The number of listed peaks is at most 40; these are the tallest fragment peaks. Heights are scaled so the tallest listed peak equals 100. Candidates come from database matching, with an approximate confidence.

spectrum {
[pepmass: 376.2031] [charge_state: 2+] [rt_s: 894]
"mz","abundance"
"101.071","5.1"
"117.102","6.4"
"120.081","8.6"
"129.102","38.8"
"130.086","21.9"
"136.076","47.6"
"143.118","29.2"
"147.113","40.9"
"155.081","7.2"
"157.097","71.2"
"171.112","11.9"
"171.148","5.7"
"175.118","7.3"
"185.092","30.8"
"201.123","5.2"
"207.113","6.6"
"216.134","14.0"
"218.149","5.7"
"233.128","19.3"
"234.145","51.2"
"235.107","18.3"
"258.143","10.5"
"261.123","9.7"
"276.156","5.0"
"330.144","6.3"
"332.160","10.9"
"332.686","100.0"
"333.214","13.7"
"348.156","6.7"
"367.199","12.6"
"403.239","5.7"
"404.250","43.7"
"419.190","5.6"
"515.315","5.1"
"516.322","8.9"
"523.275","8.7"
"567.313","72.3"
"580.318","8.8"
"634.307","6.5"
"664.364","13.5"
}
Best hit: SPYAVSK
Certainty: 99%
Modified residues: none
Elemental formula: C34H54N8O11
Monoisotopic mass: 750.3912 Da
Intensity explained: 88%
Identified fragments: 129.10 y1-H2O; 130.09 y1-NH3; 136.08 immonium Y; 143.12 int. AV-CO; 147.11 y1; 157.10 a2; 171.11 int. AV; 185.09 b2; 207.11 int. YA-CO; 216.13 y2-H2O; 233.13 int. PY-CO; 234.15 y2; 235.11 int. YA; 258.14 int. AVS; 261.12 int. PY; 330.14 b3-H2O; 332.16 int. PYA; 332.69 y6^2; 333.21 y3; 348.16 b3; 367.20 prec-H2O^2; 404.25 y4; 419.19 b4; 567.31 y5; 664.36 y6

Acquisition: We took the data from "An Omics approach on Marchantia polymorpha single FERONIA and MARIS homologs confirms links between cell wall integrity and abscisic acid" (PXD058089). The specimen is from Marchantia polymorpha. The sample: run type: fraction series; material: thallus with rhizoids; pooled conditions: Tak-1, Tak-2, Mpfer-1, Mpmri-1; extract: strong cation exchange fractionation; fraction: SCX fraction 5. For digestion, trypsin was used. The instrument in this experiment was Q Exactive Plus; ions were fragmented by HCD.